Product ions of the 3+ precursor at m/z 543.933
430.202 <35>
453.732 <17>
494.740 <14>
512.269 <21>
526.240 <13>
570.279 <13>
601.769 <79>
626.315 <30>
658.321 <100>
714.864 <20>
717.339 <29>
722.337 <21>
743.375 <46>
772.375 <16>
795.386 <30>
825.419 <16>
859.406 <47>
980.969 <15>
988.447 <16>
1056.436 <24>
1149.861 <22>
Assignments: {"722.337": "y_6", "859.406": "y_7 +H", "430.202": "y_7++", "988.447": "y_8 +E", "601.769": "y_10++ +DV", "658.321": "y_11++ +L", "714.864": "y_12++ +L", "743.375": "y_13++ +G", "626.315": "y_11-CH4SO++"}
Candidate: SGGLLDVEHDM(+15.99)EALK
P(correct): 0.99
Mods: oxidation on M11
Calculated mass: 1628.7716 Da
Intensity explained: 63%
Backbone bonds with an ion: 7 of 14
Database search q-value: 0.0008
Taxon: Arabidopsis thaliana
Observed mass: 1628.777 Da
Residues the ladder does not order: S1-G2, D6-V7, D10-K15

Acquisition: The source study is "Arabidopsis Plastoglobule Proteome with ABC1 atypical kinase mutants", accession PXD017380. Taxon: Arabidopsis thaliana. Cleavage enzyme: trypsin. The data come from Q Exactive.